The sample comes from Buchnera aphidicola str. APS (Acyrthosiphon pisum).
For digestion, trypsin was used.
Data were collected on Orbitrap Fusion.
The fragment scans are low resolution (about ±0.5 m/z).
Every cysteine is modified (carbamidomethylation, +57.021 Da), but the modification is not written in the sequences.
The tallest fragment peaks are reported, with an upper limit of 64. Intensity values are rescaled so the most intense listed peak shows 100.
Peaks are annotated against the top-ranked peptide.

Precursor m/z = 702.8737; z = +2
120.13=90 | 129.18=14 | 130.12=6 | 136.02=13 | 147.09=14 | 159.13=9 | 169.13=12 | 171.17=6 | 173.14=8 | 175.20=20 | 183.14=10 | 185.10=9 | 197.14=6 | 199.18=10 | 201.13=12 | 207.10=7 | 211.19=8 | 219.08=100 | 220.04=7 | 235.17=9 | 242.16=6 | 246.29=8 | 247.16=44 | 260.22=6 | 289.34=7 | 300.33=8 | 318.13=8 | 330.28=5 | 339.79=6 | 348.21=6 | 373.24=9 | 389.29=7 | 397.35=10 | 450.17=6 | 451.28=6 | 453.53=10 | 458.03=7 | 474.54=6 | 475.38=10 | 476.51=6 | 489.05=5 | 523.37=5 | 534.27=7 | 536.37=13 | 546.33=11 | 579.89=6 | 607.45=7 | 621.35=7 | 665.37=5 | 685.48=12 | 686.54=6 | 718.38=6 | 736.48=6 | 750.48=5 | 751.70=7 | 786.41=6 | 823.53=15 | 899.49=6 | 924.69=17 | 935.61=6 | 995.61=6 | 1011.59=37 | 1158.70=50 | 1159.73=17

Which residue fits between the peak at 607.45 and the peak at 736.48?
The observed gap, 129.03, agrees with the residue mass of glutamate (E), 129.04.

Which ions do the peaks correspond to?
y1 +K (147.09); y2 +I (260.22); y3 +L (373.24); y4 +Y (536.37); y5 +A (607.45); y6 +E (736.48); y7 +S (823.53); y8 +T (924.69); y9 +S (1011.59); y10 +F (1158.70); y10++ (579.89); b2 +FV (247.16); y1-H2O (129.18); y2-H2O (242.16); y6-H2O (718.38); a2 (219.08); immonium Y (136.02); y10 isotope (1159.73)

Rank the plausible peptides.
FVFSTSEAYLIK
How sure: very high, 99%